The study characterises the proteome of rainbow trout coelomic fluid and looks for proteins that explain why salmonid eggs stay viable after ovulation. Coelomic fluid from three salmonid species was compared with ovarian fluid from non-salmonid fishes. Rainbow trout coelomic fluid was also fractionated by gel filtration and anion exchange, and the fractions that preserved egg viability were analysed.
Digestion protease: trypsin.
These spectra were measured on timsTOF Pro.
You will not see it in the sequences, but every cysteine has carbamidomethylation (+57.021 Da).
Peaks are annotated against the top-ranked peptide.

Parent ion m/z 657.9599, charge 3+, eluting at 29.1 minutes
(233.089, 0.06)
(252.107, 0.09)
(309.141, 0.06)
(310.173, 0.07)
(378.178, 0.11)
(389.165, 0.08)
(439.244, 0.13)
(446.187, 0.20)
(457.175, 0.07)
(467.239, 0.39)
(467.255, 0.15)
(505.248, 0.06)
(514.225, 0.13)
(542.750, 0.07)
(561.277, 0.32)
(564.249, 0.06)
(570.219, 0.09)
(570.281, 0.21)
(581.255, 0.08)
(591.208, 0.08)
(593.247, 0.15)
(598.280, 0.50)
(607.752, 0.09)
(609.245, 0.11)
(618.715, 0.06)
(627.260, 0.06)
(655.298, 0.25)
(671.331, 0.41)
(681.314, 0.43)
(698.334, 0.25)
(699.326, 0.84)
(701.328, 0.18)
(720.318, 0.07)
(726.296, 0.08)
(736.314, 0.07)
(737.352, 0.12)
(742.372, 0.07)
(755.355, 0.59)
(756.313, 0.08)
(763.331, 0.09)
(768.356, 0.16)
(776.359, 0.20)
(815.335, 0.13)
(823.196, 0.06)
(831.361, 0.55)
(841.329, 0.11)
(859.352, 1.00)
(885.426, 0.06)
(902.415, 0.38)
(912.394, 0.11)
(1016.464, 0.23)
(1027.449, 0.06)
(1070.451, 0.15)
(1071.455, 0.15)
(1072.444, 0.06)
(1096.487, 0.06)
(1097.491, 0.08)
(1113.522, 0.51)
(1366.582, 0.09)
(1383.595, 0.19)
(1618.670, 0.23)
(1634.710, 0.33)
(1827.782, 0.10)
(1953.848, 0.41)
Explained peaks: 310.173 (y2+), 561.277 (y5+), 698.334 (y6+), 755.355 (y7+), 378.178 (y7++), 902.415 (y8+), 1016.464 (y9+), 1113.522 (y10+), 467.239 (b3+), 598.280 (b4+), 699.326 (b5+), 859.352 (b6+), 1070.451 (b8+), 763.331 (b13++), 1096.487 (y10-NH3+), 1634.710 (y14-H2O+), 581.255 (b4-NH3+), 681.314 (b5-H2O+), 726.296 (b12-NH3++), 439.244 (a3+), 570.281 (a4+), 671.331 (a5+), 831.361 (a6+), 252.107 (internal-GHG), 389.165 (internal-HGGH), 1071.455 (b8+ isotope)
Match: RYFMTCPNFGHGGHYK
ID confidence: high, 99%
Mods: only the fixed ones; Theoretical neutral mass: 1970.8668 Da; Matched intensity: 65%; From protein: Hemopexin (hpxb, A0A8D0ARE1); Position in protein: 240-255; Neutral mass: 1970.858 Da; Residues the ladder does not order: R1-F3, Y15-K16